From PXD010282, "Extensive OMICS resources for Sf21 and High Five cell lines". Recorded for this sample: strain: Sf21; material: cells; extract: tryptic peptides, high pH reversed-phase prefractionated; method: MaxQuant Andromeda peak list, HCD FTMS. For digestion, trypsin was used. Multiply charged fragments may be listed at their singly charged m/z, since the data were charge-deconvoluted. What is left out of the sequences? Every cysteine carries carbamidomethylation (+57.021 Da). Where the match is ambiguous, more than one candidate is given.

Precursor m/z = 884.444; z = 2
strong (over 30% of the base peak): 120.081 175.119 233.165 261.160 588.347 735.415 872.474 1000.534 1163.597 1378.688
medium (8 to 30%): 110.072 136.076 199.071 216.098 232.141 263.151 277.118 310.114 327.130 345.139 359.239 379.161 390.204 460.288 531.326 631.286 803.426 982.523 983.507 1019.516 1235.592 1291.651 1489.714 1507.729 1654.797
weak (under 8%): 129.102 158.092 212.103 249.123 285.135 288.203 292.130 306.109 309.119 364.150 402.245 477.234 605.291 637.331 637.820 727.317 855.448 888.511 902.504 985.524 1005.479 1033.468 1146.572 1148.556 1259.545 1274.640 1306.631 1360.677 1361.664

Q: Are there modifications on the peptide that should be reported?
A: No reportable modification.

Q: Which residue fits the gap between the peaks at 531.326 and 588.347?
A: The interval measures 57.021 and matches glycine (G), residue mass 57.021.

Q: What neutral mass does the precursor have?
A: 1766.873 Da, found by subtracting 1.00728 from the m/z and multiplying the difference by 2.

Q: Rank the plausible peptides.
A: {"LFESQYQHFGATALR": 0.99}

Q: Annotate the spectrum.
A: imm(H) at 110.072; imm(F) at 120.081; imm(Y) at 136.076; y(1)-NH3 at 158.092; y(1) at 175.119; internal SQ at 216.098; a(2) at 233.165; internal FE-CO at 249.123; b(2) at 261.160; internal FE at 277.118; internal HF at 285.135; y(2) at 288.203; internal QY at 292.130; internal ESQ-H2O at 327.130; internal ESQ at 345.139; y(3) at 359.239; internal FES at 364.150; internal SQY at 379.161; b(3) at 390.204; y(4) at 460.288; b(4) at 477.234; y(5) at 531.326; y(6) at 588.347; b(5) at 605.291; y(11)-H2O++ at 637.331; y(11)-NH3++ at 637.820; y(7) at 735.415; y(8)-NH3 at 855.448; y(8) at 872.474; y(9)-H2O at 982.523; y(9)-NH3 at 983.507; y(9) at 1000.534; a(8) at 1005.479; b(8) at 1033.468; y(10)-NH3 at 1146.572; y(10) at 1163.597; y(11) at 1291.651; y(12)-H2O at 1360.677; y(12)-NH3 at 1361.664; y(12) at 1378.688; y(13)-H2O at 1489.714; y(13) at 1507.729; y(14) at 1654.797

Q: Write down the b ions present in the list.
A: b2, b3, b4, b5 and b8.